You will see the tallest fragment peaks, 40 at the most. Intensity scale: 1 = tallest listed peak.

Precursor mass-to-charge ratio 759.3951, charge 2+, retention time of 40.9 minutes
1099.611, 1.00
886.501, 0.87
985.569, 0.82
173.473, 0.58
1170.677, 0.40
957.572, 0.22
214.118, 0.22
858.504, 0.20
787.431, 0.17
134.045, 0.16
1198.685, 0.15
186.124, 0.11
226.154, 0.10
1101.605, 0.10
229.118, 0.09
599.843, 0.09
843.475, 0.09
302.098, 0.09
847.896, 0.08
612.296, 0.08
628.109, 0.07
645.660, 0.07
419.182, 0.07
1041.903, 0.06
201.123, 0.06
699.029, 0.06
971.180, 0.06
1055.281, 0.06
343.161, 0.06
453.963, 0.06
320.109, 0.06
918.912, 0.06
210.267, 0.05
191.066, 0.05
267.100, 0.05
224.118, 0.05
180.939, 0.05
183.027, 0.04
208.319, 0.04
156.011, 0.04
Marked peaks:
| m/z | ion |
|---|---|
| 134.045 | y(1) |
| 186.124 | int(VN-CO) |
| 191.066 | y(2) |
| 201.123 | int(TV) |
| 214.118 | int(VN) |
| 229.118 | int(VE) |
| 302.098 | y(3)-H2O |
| 320.109 | y(3) |
| 343.161 | int(NVE) |
| 419.182 | y(4) |
| 599.843 | b(11)²⁺ |
| 787.431 | b(7) |
| 858.504 | a(8) |
| 886.501 | b(8) |
| 957.572 | a(9) |
| 985.569 | b(9) |
| 1099.611 | b(10) |
| 1198.685 | b(11) |
Best hit: IVDRTTTVVNVEGD
Match probability: 0.99
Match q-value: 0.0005
Source protein: Neutral amino acid transporter A (SLC1A4, P43007)
Precursor neutral mass: 1516.776 Da
Residues whose order the peaks leave open: I1-T7

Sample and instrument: Material from Homo sapiens was analysed. Sample conditions: material: B lymphoblastoid cells (EBV-transformed), HLA-DQ8 immunopurified peptides; extract: anti-HLA-DQ immunoaffinity, acid elution. No digest: the peptides were measured without adding a protease. Instrument: Orbitrap Fusion.